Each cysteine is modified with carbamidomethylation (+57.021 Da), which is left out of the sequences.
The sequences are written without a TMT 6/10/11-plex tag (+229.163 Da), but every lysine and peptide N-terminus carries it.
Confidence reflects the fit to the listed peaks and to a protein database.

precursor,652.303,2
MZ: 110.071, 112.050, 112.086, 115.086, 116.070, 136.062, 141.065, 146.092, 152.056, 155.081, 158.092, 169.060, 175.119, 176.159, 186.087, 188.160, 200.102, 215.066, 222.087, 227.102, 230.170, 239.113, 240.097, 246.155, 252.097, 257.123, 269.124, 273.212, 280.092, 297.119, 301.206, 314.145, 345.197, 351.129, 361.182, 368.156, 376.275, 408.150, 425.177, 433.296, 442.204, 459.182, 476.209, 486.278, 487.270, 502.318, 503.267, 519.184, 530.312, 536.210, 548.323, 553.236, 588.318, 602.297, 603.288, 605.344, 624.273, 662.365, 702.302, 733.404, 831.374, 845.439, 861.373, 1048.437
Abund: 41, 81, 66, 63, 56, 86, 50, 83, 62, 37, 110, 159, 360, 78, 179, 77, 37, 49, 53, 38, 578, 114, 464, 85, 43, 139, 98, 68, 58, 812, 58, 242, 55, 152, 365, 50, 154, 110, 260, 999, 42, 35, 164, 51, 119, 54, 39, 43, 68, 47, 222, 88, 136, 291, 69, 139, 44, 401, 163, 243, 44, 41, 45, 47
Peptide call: AADDPEN(deam)GER [99%]
Modifications: deamidation on N7 | Elemental formula: C49[13C]4H83N14[15N]O23 | Calculated monoisotopic mass: 1302.5891 Da | Matched intensity: 26% | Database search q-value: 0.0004 | Observed mass: 1302.591 Da | Order not shown by the fragments: A2-D3, P5-E6, G8-E9
Interpreted peaks: 230.170 -> intact tag, 361.182 -> y3, 175.119 -> y1, 602.297 -> b4, 476.209 -> y4, 702.302 -> y6, 487.270 -> b3, 158.092 -> y1-NH3, 273.212 -> a1, 112.086 -> R-NH3 immonium, 301.206 -> b1, 459.182 -> y4-NH3

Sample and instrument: The sample derives from Homo sapiens. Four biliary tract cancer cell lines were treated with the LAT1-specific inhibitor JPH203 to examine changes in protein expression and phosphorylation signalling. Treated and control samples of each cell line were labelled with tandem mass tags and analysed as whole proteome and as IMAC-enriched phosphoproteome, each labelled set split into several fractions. Recorded for this sample: strain: KKU-100; material: biliary tract cancer cells; extract: whole proteome. Digestion of the proteins employed trypsin. Source instrument: Q Exactive.